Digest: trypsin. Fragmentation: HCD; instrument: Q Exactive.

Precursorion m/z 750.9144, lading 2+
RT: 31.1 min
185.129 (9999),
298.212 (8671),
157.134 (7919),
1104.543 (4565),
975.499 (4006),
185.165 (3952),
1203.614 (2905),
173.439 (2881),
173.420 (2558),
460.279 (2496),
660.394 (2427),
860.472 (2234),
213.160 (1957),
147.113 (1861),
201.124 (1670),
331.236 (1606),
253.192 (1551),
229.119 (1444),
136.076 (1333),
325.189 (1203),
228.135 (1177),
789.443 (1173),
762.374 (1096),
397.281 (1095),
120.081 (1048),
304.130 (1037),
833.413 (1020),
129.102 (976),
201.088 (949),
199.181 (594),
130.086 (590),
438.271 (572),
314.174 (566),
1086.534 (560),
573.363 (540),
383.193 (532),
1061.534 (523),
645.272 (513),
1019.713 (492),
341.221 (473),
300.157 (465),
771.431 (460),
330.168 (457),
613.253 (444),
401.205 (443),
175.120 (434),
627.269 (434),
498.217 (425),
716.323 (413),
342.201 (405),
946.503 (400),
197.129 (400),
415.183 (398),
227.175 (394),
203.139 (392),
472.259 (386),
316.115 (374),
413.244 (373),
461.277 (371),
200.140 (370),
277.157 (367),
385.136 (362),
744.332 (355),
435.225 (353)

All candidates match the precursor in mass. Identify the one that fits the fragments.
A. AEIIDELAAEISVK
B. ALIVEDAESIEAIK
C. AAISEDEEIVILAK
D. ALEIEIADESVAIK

The answer is B. Ion matches (b and y): 3 for A, 13 for B, 3 for C and 4 for D.

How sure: very strong, 99%
Ions assigned:
b2	185.129
b3	298.212
a2	157.134
y10	1104.543
y9	975.499
internal IV-CO	185.165
y11	1203.614
y4	460.279
y6	660.394
y8	860.472
internal IV	213.160
y1	147.113
internal SI	201.124
y3	331.236
internal VE	229.119
y7	789.443
b4	397.281
y1-H2O	129.102
internal AE	201.088
internal LI-CO	199.181
y1-NH3	130.086
internal IEA	314.174
y10-H2O	1086.534
y5	573.363
y7-H2O	771.431
internal ESI	330.168
internal AESI	401.205
internal IVE	342.201
internal VEDA	415.183
internal LI	227.175
internal EDA	316.115